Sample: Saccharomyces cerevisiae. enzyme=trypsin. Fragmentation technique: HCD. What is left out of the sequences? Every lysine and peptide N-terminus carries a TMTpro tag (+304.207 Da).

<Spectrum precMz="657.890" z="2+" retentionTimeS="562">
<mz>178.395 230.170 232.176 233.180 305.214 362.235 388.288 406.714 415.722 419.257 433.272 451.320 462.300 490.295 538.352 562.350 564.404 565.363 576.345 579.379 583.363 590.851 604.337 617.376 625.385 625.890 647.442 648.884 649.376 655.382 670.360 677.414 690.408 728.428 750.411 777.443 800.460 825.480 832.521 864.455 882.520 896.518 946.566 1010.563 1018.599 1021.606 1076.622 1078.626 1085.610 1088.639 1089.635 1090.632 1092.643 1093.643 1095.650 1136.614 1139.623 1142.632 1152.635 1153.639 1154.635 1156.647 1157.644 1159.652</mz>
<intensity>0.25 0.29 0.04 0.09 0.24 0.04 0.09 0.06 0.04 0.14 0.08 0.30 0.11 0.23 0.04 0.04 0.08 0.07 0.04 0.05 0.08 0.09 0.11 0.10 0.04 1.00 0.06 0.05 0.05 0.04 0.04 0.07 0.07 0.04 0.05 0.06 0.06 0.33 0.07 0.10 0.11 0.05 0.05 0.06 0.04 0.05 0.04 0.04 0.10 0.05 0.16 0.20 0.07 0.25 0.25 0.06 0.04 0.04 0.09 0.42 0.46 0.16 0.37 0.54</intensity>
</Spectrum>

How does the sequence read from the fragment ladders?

The precursor's neutral mass is 1313.765 Da, given m/z 657.890 and charge 2+.

In the y series, reading runs from the C-terminus and begins at water plus a proton (19.018):
y1 451.320: +432.302 = K(+304.21)
y2 565.363: +114.043 = N
y3 728.428: +163.065 = Y
y4 825.480: +97.052 = P
y5 896.518: +71.038 = A
Between the last y ion and the whole peptide (MH+): 418.25 = possibly N, or G + G, after taking off the terminal +304.21

b ladder as read from the N-terminus, with a proton (1.007) as the base:
b1 362.235: +361.228 = G with the terminal +304.21
b2 419.257: +57.022 = G
b3 490.295: +71.038 = A
b5 750.411: +260.116 = a gap (could be L/I + M(+15.99), or P + Y, in either order)
b6 864.455: +114.044 = N
Mass difference, last b ion to MH+ minus H2O: 432.31 = K(+304.21)

The peptide that matches is GGAPYNK, with a calculated mass of 1313.759 Da.

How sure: 99%
Labelled peaks:
- 825.480: y4
- 451.320: y1
- 305.214: intact tag
- 490.295: b3
- 419.257: b2
- 462.300: a3
- 864.455: b6
- 565.363: y2
- 896.518: y5
- 649.376: prec-NH3^2+
- 750.411: b5
- 648.884: prec-H2O^2+
- 362.235: b1
- 728.428: y3